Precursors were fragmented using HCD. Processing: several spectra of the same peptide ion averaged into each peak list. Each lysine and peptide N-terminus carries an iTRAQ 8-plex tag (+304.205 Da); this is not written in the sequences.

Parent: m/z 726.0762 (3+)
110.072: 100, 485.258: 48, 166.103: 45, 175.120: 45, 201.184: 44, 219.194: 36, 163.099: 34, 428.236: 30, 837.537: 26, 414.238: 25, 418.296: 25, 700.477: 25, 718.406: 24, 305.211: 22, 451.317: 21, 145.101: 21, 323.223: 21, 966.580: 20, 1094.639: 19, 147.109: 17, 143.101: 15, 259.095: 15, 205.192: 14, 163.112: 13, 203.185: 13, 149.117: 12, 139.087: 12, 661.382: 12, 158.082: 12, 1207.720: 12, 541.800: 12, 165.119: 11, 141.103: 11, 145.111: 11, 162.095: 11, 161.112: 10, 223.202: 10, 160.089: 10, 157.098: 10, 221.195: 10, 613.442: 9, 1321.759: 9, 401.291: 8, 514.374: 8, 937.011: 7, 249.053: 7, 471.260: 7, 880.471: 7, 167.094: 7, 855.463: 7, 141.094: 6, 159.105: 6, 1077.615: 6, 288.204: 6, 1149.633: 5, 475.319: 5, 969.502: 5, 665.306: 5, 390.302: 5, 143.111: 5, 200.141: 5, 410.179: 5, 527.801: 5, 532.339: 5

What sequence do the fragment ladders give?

The 3+ precursor ion, m/z 726.0762, has neutral mass 2175.207 Da.

We read the y series from the C-terminus, starting from water plus a proton (19.018):
y1 175.120: +156.102 = R
y2 288.204: +113.084 = L/I
y3 401.291: +113.087 = L/I
y4 514.374: +113.083 = L/I
y5 613.442: +99.068 = V
y6 700.477: +87.035 = S
y7 837.537: +137.060 = H
y8 966.580: +129.043 = E
y9 1094.639: +128.059 = Q
y10 1207.720: +113.081 = L/I
y11 1321.759: +114.039 = N
From the last y ion up to MH+: 854.46 = a gap, left open

b ions in order from the N-terminus, measured from a proton (1.007):
b1 418.296: +417.289 = L/I with the terminal +304.21
b2 475.319: +57.023 = G
b3 532.339: +57.020 = G
b4 661.382: +129.043 = E
b5 718.406: +57.024 = G
b6 855.463: +137.057 = H
b7 969.502: +114.039 = N

Matched peptide: IGGEGHNLQEHSVILIR. Calculated mass: 2175.207 Da. The ladders do not distinguish L from I.

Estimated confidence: very high
What each peak is:
110.072  Imm-H
175.120  y1
288.204  y2
305.211  whole tag
390.302  a1
401.291  y3
418.296  b1
428.236  b6++
475.319  b2
485.258  b7++
514.374  y4
532.339  b3
541.800  b8++
613.442  y5
661.382  b4
700.477  y6
718.406  b5
837.537  y7
855.463  b6
966.580  y8
969.502  b7
1077.615  y9-NH3
1094.639  y9
1207.720  y10
1321.759  y11